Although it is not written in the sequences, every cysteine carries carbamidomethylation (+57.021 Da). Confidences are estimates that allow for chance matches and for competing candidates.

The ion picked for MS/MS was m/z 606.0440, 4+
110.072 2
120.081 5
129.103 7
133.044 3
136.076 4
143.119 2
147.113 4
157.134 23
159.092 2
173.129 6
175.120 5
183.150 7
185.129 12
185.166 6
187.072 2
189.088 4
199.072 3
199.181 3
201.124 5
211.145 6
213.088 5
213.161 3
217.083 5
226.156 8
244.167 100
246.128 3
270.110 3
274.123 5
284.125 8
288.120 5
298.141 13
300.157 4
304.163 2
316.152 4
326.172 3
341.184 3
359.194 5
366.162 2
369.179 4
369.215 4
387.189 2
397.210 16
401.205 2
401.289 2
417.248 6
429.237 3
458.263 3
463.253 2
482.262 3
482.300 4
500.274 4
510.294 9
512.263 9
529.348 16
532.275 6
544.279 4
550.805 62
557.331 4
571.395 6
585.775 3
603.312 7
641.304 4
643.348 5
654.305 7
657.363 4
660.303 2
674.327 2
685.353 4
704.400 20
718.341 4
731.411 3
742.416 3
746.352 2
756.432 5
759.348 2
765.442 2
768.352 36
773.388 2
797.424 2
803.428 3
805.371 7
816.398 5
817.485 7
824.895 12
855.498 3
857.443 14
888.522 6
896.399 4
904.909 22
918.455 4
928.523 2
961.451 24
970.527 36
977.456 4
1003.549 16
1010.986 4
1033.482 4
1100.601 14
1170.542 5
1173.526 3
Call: LADTVLCLPMHHDLSDADIER 99%
Calculated mass: 2420.1464 Da; Share of listed intensity explained: 33%; Bonds covered: 18 of 20; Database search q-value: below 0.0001; Measured neutral mass: 2420.147 Da; Order not shown by the fragments: L1-A2, P9-M10
Peak annotations: 110.072 imm. H, 133.044 imm. C(cam), 157.134 a2, 175.120 y1, 185.129 b2, 270.110 int. ADT-H2O, 288.120 int. ADT, 298.141 int. DTV-H2O, 300.157 b3, 304.163 y2, 316.152 int. DTV, 366.162 int. PMH, 387.189 int. ADTV, 401.205 b4, 417.248 y3, 429.237 int. DTVL, 482.262 b5-H2O, 500.274 b5, 532.275 y4, 585.775 y10^2, 603.312 y5, 641.304 y16^3, 654.305 y11^2, 674.327 y17^3, 718.341 y6, 746.352 y19^3, 759.348 y13-H2O^2, 768.352 y13^2, 773.388 b7, 805.371 y7, 824.895 y14^2, 896.399 y15-NH3^2, 904.909 y15^2, 918.455 y8, 961.451 y16^2, 1010.986 y17^2, 1033.482 y9, 1170.542 y10
Further peaks fit a co-eluting peptide: KQLDEAMAGDNIGALLR/3 at m/z 605.65, with 401.289 y3, 529.348 y5, 685.353 b6, 816.398 b7, 928.523 y9, 1173.526 b11

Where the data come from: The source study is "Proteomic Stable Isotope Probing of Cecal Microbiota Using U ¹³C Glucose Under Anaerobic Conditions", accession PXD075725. Proteomic stable isotope probing was used to identify active members of mouse cecal microbiota that assimilate carbon from glucose. Cecal microbiota were incubated anaerobically in deoxygenated M9 medium with 100% U-13C glucose, and proteins were analysed by metaproteomics to measure 13C incorporation. Experimental condition: organism: mouse cecal microbiota; treatment: 100% U-13C glucose labelling; medium: deoxygenated M9 medium with 0.3 g/L sodium thioglycolate; setting: anaerobic incubation. Protein cleavage by trypsin. The measurements used Orbitrap Fusion Lumos as the mass spectrometer and HCD for fragmentation.